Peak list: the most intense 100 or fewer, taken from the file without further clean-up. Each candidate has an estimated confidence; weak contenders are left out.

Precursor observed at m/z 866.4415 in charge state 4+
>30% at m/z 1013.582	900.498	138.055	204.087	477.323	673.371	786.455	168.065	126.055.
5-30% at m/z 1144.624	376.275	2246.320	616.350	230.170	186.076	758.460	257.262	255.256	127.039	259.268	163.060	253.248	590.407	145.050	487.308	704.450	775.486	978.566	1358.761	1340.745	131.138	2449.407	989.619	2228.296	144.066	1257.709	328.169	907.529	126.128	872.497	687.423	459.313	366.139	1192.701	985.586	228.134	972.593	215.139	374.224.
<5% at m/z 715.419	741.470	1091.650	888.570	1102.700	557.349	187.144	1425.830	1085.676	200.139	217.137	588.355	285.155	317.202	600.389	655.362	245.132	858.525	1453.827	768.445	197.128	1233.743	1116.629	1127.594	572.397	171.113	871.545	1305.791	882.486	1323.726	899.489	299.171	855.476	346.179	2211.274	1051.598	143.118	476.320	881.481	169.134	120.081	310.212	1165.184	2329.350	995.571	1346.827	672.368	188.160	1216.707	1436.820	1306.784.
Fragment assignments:
- 376.275: y1 +K[+229.1629]
- 477.323: y2 +T
- 590.407: y3 +I
- 704.450: y4 +N
- 775.486: y5 +A
- 888.570: y6 +L
- 989.619: y7 +T
- 1102.700: y8 +L
- 1233.743: y9 +M
- 1346.827: y10 +L
- 317.202: b1 +[+229.1629]-S
- 374.224: b2 +G
- 487.308: b3 +L
- 616.350: b4 +E
- 673.371: b5 +G
- 786.455: b6 +L
- 900.498: b7 +N
- 1013.582: b8 +L
- 1144.624: b9 +M
- 1257.709: b10 +L
- 1358.761: b11 +T
- 572.397: y3-H2O
- 687.423: y4-NH3
- 758.460: y5-NH3
- 871.545: y6-NH3
- 972.593: y7-NH3
- 1085.676: y8-NH3
- 1216.707: y9-NH3
- 655.362: b5-H2O
- 768.445: b6-H2O
- 882.486: b7-H2O
- 995.571: b8-H2O
- 1127.594: b9-NH3
- 1340.745: b11-H2O
- 1453.827: b12-H2O
- 459.313: a3
- 588.355: a4
- 872.497: a7
- 985.586: a8
- 1116.629: a9
- 138.055: HexNAc fragment
- 144.066: HexNAc fragment
- 168.065: HexNAc-2H2O
- 186.076: HexNAc-H2O
- 204.087: HexNAc
- 366.139: HexHexNAc
- 2246.320: Y0
- 2449.407: Y1
- 143.118: internal-GL-CO
- 171.113: internal-GL
- 187.144: internal-LT-CO
- 197.128: internal-LT-H2O
- 200.139: internal-LN-CO
- 215.139: internal-LT
- 217.137: internal-LM-CO
- 228.134: internal-LN
- 245.132: internal-LM
- 285.155: internal-GLN
- 299.171: internal-LAN
- 328.169: internal-MLT-H2O
- 346.179: internal-MLT
- 230.170: whole tag
- 126.128: reporter
- 131.138: reporter
ID: [+229.1629]-SGLEGLNLMLTLAN[+1216.4229]ITK[+229.1629] [very likely]
Chemical formula: C140[13C]8H254N24[15N]2O64S | Monoisotopic mass: 3461.7350 Da | Mass error: +0.5 ppm | Protein's organism: Pisum sativum | Order taken from the database: none

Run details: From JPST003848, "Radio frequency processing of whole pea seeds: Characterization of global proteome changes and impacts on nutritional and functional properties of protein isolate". The sample was prepared from Lathyrus oleraceus subsp. oleraceus. Experimental condition: material: seed protein isolate. Proteolysis: trypsin. Which instrument? Q Exactive.